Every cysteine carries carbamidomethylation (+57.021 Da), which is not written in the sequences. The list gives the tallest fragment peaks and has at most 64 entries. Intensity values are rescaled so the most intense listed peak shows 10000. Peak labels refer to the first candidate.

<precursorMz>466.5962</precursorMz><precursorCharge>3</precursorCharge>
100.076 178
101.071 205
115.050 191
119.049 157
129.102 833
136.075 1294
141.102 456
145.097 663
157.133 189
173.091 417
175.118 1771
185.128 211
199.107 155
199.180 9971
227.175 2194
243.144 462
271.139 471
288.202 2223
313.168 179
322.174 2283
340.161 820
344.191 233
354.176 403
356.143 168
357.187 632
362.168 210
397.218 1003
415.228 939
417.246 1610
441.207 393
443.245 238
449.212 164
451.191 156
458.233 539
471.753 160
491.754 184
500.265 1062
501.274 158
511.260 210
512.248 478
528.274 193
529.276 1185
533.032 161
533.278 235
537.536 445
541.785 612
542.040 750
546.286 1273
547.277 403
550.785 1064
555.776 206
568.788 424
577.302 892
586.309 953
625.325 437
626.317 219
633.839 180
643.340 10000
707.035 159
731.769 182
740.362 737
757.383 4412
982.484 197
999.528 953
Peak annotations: 175.118 y(1), 288.202 y(2), 417.246 y(3), 546.286 y(4), 643.340 y(5), 322.174 y(5)++, 757.383 y(6), 999.528 y(7), 500.265 y(7)++, 550.785 y(8)++, 586.309 y(9)++, 227.175 b(2), 528.274 y(4)-H2O, 625.325 y(5)-H2O, 626.317 y(5)-NH3, 313.168 y(5)-H2O++, 740.362 y(6)-NH3, 491.754 y(7)-NH3++, 541.785 y(8)-H2O++, 577.302 y(9)-H2O++, 633.839 y(10)-H2O++, 547.277 b(9)-NH3++, 199.180 a(2), 145.097 internal-AT-CO, 157.133 internal-IA-CO, 173.091 internal-AT, 185.128 internal-IA, 344.191 internal-TK(+114.04), 356.143 internal-PEE, 357.187 internal-K(+114.04)N, 397.218 internal-ATK(+114.04)-H2O, 415.228 internal-ATK(+114.04), 458.233 internal-TK(+114.04)N, 529.276 internal-ATK(+114.04)N
Call: LIATK(+114.04)NPEEIR
Probability: 0.99
Modifications: a diglycine remnant of ubiquitin on K5; Molecular formula: C60H104N18O20; Monoisotopic mass: 1396.7674 Da; Precursor error: -0.5 ppm; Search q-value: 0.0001; Protein: Terminal nucleotidyltransferase 5C (Tent5c, Q5SSF7); Position in protein: 230-240; Precursor neutral mass: 1396.767 Da

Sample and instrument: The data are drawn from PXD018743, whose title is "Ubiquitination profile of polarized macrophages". organism=Mus musculus. Experimental condition: material: macrophages; treatment: interleukin-4; extract: K-ε-GG ubiquitin remnant peptide enrichment. Proteolysis was carried out with trypsin. The mass spectrometer used was Q Exactive, with HCD as the fragmentation method.